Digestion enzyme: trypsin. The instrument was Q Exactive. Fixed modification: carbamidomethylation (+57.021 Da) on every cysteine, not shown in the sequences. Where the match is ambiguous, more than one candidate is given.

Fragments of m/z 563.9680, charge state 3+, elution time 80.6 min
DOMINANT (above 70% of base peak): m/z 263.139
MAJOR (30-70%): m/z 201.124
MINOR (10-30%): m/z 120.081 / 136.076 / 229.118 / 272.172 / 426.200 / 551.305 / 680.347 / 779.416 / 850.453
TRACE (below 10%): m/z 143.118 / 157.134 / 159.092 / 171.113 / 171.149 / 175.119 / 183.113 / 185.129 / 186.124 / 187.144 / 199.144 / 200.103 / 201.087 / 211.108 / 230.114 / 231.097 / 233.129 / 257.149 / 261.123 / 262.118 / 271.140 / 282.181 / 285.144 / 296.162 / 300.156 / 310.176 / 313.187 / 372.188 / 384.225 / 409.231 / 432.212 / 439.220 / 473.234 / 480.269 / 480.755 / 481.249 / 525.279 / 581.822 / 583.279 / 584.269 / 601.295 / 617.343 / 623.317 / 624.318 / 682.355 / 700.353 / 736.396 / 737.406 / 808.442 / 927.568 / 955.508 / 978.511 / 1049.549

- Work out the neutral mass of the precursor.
  1688.882 Da [(m/z − 1.00728) × 3].

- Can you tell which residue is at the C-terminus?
  R (arginine).

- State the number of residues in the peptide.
  16 residues in total.

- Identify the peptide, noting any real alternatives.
  EVVEALAQAVEAAHPR (confidence 99%)

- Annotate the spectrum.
  201.124 = a2 | 850.453 = y8 | 229.118 = b2 | 680.347 = y6 | 779.416 = y7 | 272.172 = y2 | 551.305 = y5 | 978.511 = y9 | 300.156 = internal-VEA | 1049.549 = y10 | 409.231 = y3 | 525.279 = y10 2+ | 310.176 = b3-H2O | 313.187 = internal-LAQ | 480.269 = y4 | 617.343 = y12 2+ | 175.119 = y1 | 439.220 = b4-H2O | 481.249 = y9-NH3 2+ | 211.108 = b2-H2O | 384.225 = internal-ALAQ | 480.755 = y9-H2O 2+ | 271.140 = internal-AQA | 581.822 = y11 2+

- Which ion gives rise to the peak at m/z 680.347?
  m/z 680.347 is due to y6, that is, the last 6 residues (EAAHPR), charge 1+.